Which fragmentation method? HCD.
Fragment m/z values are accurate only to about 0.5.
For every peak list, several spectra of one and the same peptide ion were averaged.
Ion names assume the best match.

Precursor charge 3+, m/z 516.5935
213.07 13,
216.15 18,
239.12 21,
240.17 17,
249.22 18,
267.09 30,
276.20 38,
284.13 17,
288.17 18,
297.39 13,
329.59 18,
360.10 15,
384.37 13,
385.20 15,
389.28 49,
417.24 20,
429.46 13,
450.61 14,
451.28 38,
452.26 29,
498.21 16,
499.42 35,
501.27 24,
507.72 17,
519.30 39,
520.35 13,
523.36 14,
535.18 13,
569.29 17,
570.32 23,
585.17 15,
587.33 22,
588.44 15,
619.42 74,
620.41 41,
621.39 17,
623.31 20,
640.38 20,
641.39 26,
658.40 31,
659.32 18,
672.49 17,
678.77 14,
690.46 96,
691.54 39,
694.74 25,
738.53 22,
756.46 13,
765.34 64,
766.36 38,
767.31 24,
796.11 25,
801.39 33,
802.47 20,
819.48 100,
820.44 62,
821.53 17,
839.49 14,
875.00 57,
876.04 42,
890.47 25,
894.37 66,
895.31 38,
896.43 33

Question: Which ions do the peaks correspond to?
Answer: 819.48 [y7]; 690.46 [y6]; 619.42 [y5]; 820.44 [y7 isotope]; 389.28 [y3]; 691.54 [y6 isotope]; 658.40 [b7]; 890.47 [y8]; 570.32 [b6-NH3]; 587.33 [b6]; 640.38 [b7-H2O]; 288.17 [y2]; 216.15 [b2]; 569.29 [b6-H2O]

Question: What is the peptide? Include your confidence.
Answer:
- TNGSLNAAEATETLR (prob. 99%)